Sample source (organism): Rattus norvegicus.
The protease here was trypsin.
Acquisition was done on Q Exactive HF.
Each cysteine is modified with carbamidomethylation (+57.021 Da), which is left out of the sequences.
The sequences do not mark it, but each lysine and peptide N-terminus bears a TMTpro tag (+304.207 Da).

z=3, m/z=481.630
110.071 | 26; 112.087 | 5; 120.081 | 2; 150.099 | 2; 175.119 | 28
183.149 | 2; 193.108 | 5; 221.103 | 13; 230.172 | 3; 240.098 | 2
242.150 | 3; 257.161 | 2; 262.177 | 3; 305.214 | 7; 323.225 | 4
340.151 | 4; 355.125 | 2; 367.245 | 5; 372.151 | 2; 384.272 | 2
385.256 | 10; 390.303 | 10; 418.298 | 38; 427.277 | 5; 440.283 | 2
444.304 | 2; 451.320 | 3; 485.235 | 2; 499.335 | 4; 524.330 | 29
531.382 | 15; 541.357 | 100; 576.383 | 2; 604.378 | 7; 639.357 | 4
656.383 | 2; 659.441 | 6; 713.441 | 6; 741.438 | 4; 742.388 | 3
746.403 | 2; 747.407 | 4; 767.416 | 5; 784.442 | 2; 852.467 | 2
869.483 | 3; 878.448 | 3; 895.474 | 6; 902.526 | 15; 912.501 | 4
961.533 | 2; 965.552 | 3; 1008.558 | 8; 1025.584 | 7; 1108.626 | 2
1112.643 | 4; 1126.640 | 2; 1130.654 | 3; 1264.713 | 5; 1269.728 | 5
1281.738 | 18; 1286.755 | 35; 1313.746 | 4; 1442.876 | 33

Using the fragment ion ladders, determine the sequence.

Neutral precursor mass: 1441.868 Da, from m/z 481.630 at charge 3+.

Start at 19.018 (water plus a proton) and follow the y series from the C-terminus:
y1 175.119: +156.101 = R
y3 444.304: +269.185 = a gap that fits L/I + R (order open)
y4 541.357: +97.053 = P
y5 656.383: +115.026 = D
y6 784.442: +128.059 = Q
y7 912.501: +128.059 = Q
y8 1025.584: +113.083 = L/I
From: last y ion; to: whole peptide (MH+); difference: 417.29 = L/I with the terminal +304.21

We read the b series from the N-terminus, starting from a proton (1.007):
b1 418.298: +417.291 = L/I with the terminal +304.21
b2 531.382: +113.084 = L/I
b3 659.441: +128.059 = Q
b5 902.526: +243.085 = a gap that fits D + Q, or E + N, or G + W (order open)

Sequence with mass gaps: LLQQDP<gap 269.185>R. Read L as L or I.

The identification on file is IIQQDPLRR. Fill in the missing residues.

- LR: calculated 269.185, observed 269.185
Whole peptide: calculated 1441.869 Da, measured 1441.868.

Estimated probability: 0.99
What each peak is:
  541.357 y4
  418.298 b1
  1442.876 precursor
  524.330 y4-NH3
  175.119 y1
  531.382 b2
  902.526 b5
  390.303 a1
  1008.558 y8-NH3
  1025.584 y8
  305.214 whole tag
  659.441 b3
  895.474 y7-NH3
  767.416 y6-NH3
  367.245 internal PLR
  112.087 Imm-R-NH3
  427.277 y3-NH3
  639.357 y5-NH3
  912.501 y7
  242.150 internal IQ
  485.235 internal IQQD
  784.442 y6
  656.383 y5
  444.304 y3
  372.151 internal QQD